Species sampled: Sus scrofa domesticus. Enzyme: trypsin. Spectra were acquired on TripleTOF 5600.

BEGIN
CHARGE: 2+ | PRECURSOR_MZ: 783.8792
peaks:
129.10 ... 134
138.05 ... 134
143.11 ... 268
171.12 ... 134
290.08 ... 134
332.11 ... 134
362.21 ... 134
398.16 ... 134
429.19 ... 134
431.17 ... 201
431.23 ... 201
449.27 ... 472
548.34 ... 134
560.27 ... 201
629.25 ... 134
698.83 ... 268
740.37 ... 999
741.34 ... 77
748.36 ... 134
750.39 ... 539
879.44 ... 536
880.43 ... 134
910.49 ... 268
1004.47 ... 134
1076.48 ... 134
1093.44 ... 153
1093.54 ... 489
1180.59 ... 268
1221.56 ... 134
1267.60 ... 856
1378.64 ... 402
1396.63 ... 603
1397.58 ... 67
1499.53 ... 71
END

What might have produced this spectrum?
GIESSDVESDVSSKK (very strong)

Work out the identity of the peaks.
y4 = 449.27, y5 = 548.34, y7 = 750.39, y8 = 879.44, y10 = 1093.54, y11 = 1180.59, y12 = 1267.60, y13 = 1396.63, y13 2+ = 698.83, b2 = 171.12, y1-H2O = 129.10, y13-H2O = 1378.64, internal ESD = 332.11

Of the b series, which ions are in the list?
b2.

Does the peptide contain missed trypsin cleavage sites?
No cut occurred after K14, so the count is 1.

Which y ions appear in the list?
y4, y5, y7, y8, y10, y11, y12 and y13.

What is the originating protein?
Cylicin N-terminal domain-containing protein (A0A8D2C4V7), residues 515 to 529 (other genes whose proteins hold it: 8).